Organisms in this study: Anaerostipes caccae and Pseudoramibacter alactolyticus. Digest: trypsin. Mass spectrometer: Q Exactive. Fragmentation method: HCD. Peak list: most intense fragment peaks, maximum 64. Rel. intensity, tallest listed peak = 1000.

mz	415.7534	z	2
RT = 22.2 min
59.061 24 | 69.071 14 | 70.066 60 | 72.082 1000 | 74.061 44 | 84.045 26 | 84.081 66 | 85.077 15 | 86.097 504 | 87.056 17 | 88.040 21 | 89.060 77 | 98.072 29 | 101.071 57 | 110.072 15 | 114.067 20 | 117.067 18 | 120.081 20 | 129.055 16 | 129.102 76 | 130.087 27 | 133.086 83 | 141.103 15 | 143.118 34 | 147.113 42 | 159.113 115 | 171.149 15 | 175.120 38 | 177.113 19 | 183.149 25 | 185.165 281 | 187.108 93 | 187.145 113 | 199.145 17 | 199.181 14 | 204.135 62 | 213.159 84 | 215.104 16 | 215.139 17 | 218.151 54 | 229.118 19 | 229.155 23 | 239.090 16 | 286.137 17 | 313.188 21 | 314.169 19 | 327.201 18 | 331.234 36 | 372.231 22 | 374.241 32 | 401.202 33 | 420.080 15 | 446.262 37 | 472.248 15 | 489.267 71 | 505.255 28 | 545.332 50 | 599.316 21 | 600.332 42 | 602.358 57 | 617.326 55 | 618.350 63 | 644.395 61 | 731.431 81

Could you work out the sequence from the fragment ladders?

Precursor record: m/z 415.7534 | charge 2+ | neutral mass 829.492 Da.

y series, C-terminal end first, starting from the mass of water plus a proton (19.018):
y1 147.113: +128.095 = K
y2 218.151: +71.038 = A
y3 331.234: +113.083 = L/I
y4 446.262: +115.028 = D
y5 545.332: +99.070 = V
y6 644.395: +99.063 = V
y7 731.431: +87.036 = S
The last y ion falls 99.07 short of MH+, which corresponds to V

Sequence matched: VSVVDIAK (theoretical mass 829.491 Da). These steps cannot tell L from I.

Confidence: very high, 99%
Assignments: {"Imm-V": 72.082, "Imm-K-NH3": 84.081, "Imm-L/I": 86.097, "Imm-D": 88.040, "y1-H2O": 129.102, "y1-NH3": 130.087, "y1": 147.113, "a2": 159.113, "internal-VV-CO": 171.149, "b2": 187.108, "internal-VV": 199.145, "internal-VD": 215.104, "y2": 218.151, "internal-DI": 229.118, "internal-VVD": 314.169, "y3": 331.234, "internal-SVVD": 401.202, "y4": 446.262, "y5": 545.332, "y6": 644.395, "y7": 731.431}